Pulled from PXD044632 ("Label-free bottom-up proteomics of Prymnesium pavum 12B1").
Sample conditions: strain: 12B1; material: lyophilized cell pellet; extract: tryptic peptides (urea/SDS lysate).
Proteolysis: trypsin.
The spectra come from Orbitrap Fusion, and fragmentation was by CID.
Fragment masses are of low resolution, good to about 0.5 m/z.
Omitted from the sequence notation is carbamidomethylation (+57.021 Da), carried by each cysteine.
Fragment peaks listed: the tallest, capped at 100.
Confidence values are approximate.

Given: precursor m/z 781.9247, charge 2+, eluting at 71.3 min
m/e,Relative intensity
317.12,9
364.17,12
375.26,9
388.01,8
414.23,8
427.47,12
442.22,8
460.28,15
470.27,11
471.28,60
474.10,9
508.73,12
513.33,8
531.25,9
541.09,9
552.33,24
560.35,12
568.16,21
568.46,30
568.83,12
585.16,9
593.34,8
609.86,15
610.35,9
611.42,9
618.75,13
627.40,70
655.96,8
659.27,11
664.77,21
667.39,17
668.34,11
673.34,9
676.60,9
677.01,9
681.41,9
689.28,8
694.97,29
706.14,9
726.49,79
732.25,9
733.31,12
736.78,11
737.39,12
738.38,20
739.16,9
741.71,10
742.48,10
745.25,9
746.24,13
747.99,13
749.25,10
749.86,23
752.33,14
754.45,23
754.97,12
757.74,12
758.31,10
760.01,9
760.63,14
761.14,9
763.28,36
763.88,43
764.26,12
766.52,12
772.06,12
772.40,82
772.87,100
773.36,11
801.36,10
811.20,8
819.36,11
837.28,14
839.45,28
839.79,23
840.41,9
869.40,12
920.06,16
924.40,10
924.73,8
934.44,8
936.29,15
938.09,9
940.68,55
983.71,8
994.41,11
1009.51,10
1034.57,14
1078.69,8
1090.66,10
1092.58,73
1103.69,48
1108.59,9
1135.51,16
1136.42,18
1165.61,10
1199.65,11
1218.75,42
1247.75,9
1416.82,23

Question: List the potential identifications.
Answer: SSGLDYTIVRPGGLK
Confidence: confident, 99%

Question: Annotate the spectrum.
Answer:
m/z 317.12: y3 or a4
m/z 442.22: b5-H2O
m/z 460.28: b5
m/z 471.28: y5
m/z 552.33: y10^2+
m/z 609.86: y11^2+
m/z 627.40: y6
m/z 694.97: y13^2+
m/z 726.49: y7
m/z 772.87: parent-H2O^2+
m/z 839.45: y8
m/z 940.68: y9
m/z 1092.58: b10
m/z 1103.69: y10
m/z 1218.75: y11
m/z 1416.82: b14